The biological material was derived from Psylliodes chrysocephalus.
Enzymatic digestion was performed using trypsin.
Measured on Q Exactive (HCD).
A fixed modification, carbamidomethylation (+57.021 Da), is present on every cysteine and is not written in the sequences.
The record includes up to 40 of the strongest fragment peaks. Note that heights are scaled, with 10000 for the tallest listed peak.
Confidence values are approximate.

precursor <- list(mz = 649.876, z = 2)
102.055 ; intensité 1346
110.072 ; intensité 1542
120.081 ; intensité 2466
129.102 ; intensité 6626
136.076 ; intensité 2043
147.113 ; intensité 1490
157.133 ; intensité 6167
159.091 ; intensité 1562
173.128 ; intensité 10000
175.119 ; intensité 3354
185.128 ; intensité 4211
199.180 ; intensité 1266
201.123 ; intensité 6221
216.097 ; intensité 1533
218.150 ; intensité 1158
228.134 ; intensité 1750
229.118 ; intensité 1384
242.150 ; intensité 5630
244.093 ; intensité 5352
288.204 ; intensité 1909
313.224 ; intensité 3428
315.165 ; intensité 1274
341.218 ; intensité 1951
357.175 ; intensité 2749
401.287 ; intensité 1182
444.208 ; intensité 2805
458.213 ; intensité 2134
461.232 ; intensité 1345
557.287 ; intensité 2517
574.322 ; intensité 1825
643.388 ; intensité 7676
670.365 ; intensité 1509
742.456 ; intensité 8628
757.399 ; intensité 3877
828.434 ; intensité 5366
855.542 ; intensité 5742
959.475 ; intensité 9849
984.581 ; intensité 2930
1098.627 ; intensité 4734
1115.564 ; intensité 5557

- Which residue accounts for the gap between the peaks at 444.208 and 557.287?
  The gap comes to 113.079. The residue that fits is leucine or isoleucine (L/I), residue mass 113.084.

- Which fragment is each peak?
  - 102.055: E immonium
- 173.128: a2
- 175.119: y1
- 201.123: b2
- 216.097: NE-CO internal
- 228.134: LN internal
- 242.150: QL internal
- 244.093: NE internal
- 288.204: y2
- 315.165: b3
- 357.175: LNE internal
- 401.287: y3
- 444.208: b4
- 557.287: b5
- 643.388: y5
- 742.456: y6
- 855.542: y7
- 984.581: y8
- 1098.627: y9

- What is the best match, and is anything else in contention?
  SLNELVNQLLR
Certainty: almost certain, 99%

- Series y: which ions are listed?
  y1, y2, y3, y5, y6, y7, y8 and y9.

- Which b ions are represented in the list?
  b2, b3, b4 and b5.